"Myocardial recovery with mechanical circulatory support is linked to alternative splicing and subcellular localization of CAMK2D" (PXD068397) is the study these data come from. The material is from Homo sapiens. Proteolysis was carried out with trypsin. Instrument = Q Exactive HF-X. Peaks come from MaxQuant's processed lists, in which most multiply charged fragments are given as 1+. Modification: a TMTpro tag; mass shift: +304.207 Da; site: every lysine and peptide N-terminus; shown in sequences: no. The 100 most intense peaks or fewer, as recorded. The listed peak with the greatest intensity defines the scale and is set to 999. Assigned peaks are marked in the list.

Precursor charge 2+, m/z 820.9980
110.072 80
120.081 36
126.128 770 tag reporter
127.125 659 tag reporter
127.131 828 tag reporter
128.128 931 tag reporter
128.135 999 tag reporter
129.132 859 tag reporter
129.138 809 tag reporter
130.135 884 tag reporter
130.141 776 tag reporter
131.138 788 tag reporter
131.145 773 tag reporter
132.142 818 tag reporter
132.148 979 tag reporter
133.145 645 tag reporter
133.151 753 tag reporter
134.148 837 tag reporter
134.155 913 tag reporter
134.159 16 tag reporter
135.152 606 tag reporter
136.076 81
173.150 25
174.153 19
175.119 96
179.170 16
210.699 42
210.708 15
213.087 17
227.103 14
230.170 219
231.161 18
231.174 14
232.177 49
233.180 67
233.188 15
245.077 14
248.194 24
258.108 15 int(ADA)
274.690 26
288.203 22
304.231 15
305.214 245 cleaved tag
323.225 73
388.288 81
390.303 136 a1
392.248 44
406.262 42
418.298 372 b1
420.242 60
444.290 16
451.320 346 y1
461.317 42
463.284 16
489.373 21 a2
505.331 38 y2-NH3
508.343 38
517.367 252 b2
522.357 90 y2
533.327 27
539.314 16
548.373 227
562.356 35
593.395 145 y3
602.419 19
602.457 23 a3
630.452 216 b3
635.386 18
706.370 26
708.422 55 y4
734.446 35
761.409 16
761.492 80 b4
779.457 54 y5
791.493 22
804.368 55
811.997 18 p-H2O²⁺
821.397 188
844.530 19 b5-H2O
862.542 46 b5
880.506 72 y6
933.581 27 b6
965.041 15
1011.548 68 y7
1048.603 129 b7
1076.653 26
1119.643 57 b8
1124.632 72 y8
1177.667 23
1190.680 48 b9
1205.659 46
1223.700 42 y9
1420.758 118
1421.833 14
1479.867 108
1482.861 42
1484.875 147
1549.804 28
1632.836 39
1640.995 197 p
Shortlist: {"LVLMTADAAK": 0.99}
PTMs: only the fixed ones
Elemental formula: C61[13C]14H131N13[15N]4O20S
Calculated mass: 1639.9828 Da
Intensity explained: 87%
Bonds covered: 9 of 9
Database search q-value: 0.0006
Species: Homo sapiens
Termini: one end was not made by the enzyme
Residues whose order the peaks leave open: none